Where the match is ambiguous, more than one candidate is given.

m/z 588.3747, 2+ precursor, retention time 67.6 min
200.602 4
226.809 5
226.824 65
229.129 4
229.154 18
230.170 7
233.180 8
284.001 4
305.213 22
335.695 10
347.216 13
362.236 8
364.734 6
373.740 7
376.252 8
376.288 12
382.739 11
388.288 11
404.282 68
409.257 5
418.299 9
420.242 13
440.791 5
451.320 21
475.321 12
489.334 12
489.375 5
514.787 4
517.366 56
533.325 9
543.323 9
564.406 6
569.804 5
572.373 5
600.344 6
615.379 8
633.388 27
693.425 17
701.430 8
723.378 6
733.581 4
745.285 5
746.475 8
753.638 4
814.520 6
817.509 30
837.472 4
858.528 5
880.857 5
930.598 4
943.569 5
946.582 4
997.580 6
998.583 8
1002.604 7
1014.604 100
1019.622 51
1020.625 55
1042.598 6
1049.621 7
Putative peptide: [TMTpro]-GLASIALAR (highly likely)
Formula: C46[13C]7H95N13[15N]2O14 | Precursor mass error: -0.8 ppm | Bond coverage: 6 of 8 | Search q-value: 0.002 | Source protein: Uncharacterized protein (Bd3599, Q6MHF0) | Location: 209-217 | Taxon: Bdellovibrio bacteriovorus | Observed mass: 1174.735 Da | Order not shown by the fragments: A3-S4, A8-R9
Identified fragments: y2-17 at 229.129, whole tag at 305.213, b1 at 362.236, b2 at 475.321, b4-18 at 615.379, b4 at 633.388, y7 at 701.430, b5 at 746.475, y8 at 814.520, b6 at 817.509, b7 at 930.598

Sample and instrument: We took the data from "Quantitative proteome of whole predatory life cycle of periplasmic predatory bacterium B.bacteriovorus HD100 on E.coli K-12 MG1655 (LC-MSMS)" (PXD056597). The biological material was derived from Bdellovibrio bacteriovorus HD100. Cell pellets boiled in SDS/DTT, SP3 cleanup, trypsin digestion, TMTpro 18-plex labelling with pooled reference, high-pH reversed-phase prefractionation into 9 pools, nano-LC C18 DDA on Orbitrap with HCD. Sample details: strain: HD100 and K-12 MG1655; material: cell pellet; genotype: wild type; medium: Ca/HEPES buffer. Peptides were produced with trypsin as the protease. Mass spectrometer used: Orbitrap Fusion Lumos.